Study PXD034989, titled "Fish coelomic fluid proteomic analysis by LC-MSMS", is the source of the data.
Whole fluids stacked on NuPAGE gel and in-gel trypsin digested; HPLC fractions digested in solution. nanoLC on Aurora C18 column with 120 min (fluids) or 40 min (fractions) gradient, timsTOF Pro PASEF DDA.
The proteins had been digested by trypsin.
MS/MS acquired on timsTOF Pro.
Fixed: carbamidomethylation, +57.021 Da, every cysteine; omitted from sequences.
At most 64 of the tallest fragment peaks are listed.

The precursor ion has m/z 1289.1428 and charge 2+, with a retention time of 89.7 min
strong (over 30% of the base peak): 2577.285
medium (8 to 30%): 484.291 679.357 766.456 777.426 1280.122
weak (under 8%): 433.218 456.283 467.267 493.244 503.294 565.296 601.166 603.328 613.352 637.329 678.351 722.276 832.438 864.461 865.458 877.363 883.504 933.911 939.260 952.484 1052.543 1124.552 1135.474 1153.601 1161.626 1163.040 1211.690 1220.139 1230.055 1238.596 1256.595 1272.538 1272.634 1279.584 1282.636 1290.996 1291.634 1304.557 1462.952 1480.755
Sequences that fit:
1. FFQVGVVSWGTTDICNPVNPALR (60%)
2. something else (40%)
Observed mass: 2576.271 Da
Annotated peaks:
b6 678.351
y7 766.456
b7 777.426
b8 864.461
y10 1153.601
precursor-H2O++ 1280.122
b12-H2O 1291.634
precursor 2577.285